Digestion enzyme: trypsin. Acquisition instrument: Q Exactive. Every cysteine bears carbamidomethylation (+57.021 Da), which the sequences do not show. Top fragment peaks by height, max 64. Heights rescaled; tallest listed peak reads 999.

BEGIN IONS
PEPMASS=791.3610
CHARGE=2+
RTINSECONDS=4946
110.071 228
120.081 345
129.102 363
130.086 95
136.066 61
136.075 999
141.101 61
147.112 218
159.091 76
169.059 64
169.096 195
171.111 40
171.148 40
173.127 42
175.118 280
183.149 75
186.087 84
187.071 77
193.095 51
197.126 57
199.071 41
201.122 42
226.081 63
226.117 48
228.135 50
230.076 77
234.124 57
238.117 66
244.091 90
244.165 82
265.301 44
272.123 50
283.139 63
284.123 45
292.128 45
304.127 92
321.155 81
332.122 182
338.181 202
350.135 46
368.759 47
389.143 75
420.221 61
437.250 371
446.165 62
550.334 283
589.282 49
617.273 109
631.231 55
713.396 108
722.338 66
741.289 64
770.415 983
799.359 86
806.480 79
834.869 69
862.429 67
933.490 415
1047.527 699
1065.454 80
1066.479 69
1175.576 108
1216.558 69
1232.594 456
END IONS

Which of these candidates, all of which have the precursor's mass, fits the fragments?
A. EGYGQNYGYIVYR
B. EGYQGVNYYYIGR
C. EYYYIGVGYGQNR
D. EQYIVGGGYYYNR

A. A count of matched b and y ions gives 12 for A, 5 for B, 1 for C and 1 for D.

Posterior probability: 0.90
Fragment matches:
  136.08 imm(Y)
  770.42 y6
  1047.53 y8
  1232.59 y10
  933.49 y7
  437.25 y3
  550.33 y4
  175.12 y1
  338.18 y2
  332.12 b3-H2O
  1175.58 y9
  713.40 y5
  186.09 GQ internal
  321.16 y2-NH3
  187.07 b2
  389.14 b4-H2O
  169.06 b2-H2O
  420.22 y3-NH3
  350.14 b3